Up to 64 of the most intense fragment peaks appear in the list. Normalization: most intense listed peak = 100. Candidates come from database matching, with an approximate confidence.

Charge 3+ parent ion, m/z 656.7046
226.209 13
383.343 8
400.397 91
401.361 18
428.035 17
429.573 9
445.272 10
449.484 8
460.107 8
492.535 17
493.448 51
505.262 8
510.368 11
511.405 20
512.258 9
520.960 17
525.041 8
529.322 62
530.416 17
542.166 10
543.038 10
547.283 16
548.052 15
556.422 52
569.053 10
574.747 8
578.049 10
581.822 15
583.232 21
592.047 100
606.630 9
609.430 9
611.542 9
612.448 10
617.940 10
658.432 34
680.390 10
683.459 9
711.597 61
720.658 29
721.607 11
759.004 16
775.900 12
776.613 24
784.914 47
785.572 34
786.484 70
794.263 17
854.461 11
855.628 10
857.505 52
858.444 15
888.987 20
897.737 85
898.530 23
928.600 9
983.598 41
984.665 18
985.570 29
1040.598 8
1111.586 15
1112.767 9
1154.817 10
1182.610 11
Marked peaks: b4 510.37; y4 529.32; b5 609.43; y13++ 680.39; b15-H2O++ 775.90; b15++ 784.91; y6 786.48; y7 857.51; b17-NH3++ 888.99; b9 983.60; y9 985.57; b10 1040.60
Possible sequences:
#1 PKRKVSSAEGAAKEEPKR | highly likely, 90%
Mods: none
Formula: C83H146N28O27
Precursor error: +0.4 ppm
Intensity explained: 25%
Bond coverage: 8 of 17
Source protein: Non-histone chromosomal protein HMG-14 (HMGN1, P05114)
Species: Homo sapiens
Precursor neutral mass: 1967.092 Da

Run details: Sample: Homo sapiens. The sample: material: tumor tissue; clinical group: clear cell renal cell carcinoma; extract: HLA class II peptides (Tü39 and L243 immunoprecipitation). Was there a digestion step? No, the peptides were measured without protease treatment. Peptides were fragmented with CID and the spectra were recorded on LTQ Orbitrap.